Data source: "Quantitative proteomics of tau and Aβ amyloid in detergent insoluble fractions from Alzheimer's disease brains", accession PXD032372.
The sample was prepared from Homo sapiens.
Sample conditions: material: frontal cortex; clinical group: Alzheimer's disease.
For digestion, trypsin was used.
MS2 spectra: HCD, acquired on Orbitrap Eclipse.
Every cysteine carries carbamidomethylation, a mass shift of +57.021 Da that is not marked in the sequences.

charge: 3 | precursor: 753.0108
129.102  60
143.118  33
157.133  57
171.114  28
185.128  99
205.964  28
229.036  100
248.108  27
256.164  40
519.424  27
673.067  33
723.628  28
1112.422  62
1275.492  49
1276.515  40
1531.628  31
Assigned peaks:
y1-H2O	129.102
int(AV-CO)	143.118
a2	157.133
int(AV)	171.114
b2	185.128
b3	256.164
y9	1112.422
y10	1275.492
y12	1531.628
ID: IAAVATAQQQYDSDTSCHYK
Probability: 90%
Modifications: only the fixed ones
Monoisotopic mass: 2256.0117 Da
Precursor mass error: -0.5 ppm
Matched intensity: 62%